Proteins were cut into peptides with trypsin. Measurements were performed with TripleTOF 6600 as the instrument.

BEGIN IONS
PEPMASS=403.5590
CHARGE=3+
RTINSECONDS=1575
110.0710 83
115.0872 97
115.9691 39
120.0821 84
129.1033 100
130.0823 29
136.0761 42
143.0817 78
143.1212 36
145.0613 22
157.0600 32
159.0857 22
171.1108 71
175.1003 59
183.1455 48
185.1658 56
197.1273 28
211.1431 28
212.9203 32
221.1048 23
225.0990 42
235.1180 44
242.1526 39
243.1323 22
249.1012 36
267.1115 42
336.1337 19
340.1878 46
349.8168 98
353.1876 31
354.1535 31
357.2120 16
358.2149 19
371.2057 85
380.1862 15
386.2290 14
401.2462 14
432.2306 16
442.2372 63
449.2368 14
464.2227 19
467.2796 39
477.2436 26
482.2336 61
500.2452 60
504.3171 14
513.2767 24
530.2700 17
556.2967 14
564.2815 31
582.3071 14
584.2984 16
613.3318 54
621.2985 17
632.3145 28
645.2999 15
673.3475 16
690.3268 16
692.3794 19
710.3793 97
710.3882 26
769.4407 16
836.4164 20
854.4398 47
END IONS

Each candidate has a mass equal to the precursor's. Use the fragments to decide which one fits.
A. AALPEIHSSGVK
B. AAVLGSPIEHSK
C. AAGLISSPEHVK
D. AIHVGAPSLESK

B, namely AAVLGSPIEHSK.

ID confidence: high, 99%
Fragment matches:
y1-H2O 129.1033
y6 710.3793
a2 115.0872
y3 371.2057
H immonium 110.0710
b2 143.0817
y4-H2O 482.2336
y4 500.2452
y5 613.3318
y8 854.4398
internal PIE 340.1878
b3 242.1526
internal PIEHS 564.2815
y3-H2O 353.1876
internal PIEH 477.2436
y8-H2O 836.4164
y6-H2O 692.3794
internal VLGS 357.2120